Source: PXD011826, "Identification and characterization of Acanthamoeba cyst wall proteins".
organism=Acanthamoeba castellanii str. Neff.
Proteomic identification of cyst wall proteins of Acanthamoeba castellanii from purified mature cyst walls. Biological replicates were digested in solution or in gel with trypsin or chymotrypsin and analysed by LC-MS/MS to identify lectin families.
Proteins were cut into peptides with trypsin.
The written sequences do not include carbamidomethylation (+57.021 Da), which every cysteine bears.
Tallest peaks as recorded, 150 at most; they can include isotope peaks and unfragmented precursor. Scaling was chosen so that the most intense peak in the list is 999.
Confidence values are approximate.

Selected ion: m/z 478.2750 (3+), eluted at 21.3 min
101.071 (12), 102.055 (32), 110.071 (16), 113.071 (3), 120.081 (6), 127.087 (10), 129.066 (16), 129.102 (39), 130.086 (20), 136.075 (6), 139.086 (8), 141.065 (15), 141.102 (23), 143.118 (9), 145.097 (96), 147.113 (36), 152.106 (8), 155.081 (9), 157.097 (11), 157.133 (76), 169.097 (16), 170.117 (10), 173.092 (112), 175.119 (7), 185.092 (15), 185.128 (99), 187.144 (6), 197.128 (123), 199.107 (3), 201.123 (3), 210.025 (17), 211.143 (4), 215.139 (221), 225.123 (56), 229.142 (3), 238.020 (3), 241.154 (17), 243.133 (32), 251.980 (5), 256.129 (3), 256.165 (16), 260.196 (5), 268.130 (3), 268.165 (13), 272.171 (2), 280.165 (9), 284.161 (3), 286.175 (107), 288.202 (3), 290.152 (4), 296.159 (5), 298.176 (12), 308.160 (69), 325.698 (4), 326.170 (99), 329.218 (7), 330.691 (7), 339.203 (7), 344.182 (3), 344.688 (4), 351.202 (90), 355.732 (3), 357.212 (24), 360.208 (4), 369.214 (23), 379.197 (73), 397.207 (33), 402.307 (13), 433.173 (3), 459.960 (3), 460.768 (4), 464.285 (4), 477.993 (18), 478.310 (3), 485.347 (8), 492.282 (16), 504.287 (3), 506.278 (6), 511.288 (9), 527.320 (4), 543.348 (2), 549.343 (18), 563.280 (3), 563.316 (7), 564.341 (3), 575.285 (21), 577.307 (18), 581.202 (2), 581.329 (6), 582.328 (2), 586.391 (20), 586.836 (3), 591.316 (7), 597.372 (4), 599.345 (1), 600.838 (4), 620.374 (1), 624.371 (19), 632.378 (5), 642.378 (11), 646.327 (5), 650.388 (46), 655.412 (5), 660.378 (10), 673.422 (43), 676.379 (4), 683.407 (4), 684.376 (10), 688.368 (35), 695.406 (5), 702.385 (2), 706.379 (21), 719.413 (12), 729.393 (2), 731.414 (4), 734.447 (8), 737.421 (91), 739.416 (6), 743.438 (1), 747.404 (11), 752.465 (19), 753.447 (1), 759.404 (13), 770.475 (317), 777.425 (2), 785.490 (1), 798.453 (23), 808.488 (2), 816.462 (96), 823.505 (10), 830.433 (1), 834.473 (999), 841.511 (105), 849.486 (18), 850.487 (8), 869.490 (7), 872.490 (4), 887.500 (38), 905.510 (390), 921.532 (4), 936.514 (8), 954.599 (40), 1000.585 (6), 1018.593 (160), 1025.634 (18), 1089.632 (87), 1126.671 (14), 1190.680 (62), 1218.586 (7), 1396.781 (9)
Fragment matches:
a1	102.055
y1-H2O	129.102
y1-NH3	130.086
AP-CO internal	141.102
TA-CO internal	145.097
y1	147.113
TA-H2O internal	155.081
PS-CO internal	157.097
AL-CO internal	157.133
AP internal	169.097
TA internal	173.092
PS internal	185.092
AL internal	185.128
a2	215.139
b2-H2O	225.123
b2	243.133
APS internal	256.129
ALA internal	256.165
y2	260.196
LTA-H2O internal	268.165
LTA internal	286.175
M[Oxidation]K[Methyl] internal	290.152
y5++	325.698
b3-H2O	326.170
b3	344.182
TALA internal	357.212
y6-H2O++	360.208
y6++	369.214
b4-H2O	397.207
y3	402.307
PSTM[Oxidation] internal	433.173
y4-CH4SO	485.347
TM[Oxidation]K[Methyl]I internal	504.287
y4	549.343
PSTM[Oxidation]K[Methyl] internal	575.285
b6-H2O	581.329
b6-H2O isotope	582.328
y5-CH4SO	586.391
y11-H2O++	586.836
b6	599.345
y5-H2O	632.378
y5	650.388
y6-CH4SO	673.422
PSTM[Oxidation]K[Methyl]I internal	688.368
y6-H2O	719.413
y6	737.421
y7-CH4SO	770.475
y7-H2O	816.462
y7	834.473
y8-CH4SO	841.511
y8-H2O	887.500
y8	905.510
y9-CH4SO	954.599
y9-H2O	1000.585
y9	1018.593
y10-CH4SO	1025.634
y10	1089.632
y11	1190.680
Candidates, best first:
1) ELTALAPSTM[Oxidation]K[Methyl]IK: highly likely
Calculated monoisotopic mass: 1431.8007 Da
Precursor error: +1.7 ppm
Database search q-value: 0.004
Residues the ladder does not order: E1-L2